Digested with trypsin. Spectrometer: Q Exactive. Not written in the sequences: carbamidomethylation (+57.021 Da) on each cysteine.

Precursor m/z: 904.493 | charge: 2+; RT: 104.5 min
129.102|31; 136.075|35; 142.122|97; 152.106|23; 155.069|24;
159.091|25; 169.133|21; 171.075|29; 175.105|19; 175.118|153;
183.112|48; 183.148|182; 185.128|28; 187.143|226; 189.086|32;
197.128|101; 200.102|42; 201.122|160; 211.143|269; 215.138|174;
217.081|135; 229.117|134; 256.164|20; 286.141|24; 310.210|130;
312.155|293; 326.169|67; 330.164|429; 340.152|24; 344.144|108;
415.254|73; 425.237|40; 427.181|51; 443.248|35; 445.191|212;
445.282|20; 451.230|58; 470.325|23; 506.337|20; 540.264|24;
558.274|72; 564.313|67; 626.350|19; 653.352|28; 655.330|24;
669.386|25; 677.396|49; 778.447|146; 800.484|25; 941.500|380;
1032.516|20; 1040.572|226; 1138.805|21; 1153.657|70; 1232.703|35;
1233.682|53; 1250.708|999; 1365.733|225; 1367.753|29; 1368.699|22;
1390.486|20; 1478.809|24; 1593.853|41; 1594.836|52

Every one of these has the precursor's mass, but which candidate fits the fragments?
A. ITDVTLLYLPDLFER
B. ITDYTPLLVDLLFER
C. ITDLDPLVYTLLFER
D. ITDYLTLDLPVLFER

The answer is C, ITDLDPLVYTLLFER.

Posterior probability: 99%
Interpreted peaks: 1250.708 (y10); 330.164 (b3); 941.500 (y7); 312.155 (b3-H2O); 211.143 (PL internal); 1040.572 (y8); 187.143 (a2); 1365.733 (y11); 445.191 (TDLD internal); 183.148 (PL-CO internal); 215.138 (b2); 201.122 (DL-CO internal); 175.118 (y1); 778.447 (y6); 217.081 (TD internal); 229.117 (DL internal); 310.210 (PLV internal); 344.144 (DLD internal); 197.128 (b2-H2O); 415.254 (a4); 558.274 (b5); 1153.657 (y9); 564.313 (y4); 326.169 (LDP internal); 451.230 (y3); 1233.682 (y10-NH3); 677.396 (y5); 1593.853 (y13); 425.237 (b4-H2O); 136.075 (imm. Y); 443.248 (b4); 1232.703 (y10-H2O); 189.086 (TD-CO internal); 1478.809 (y12); 655.330 (b6); 540.264 (b5-H2O)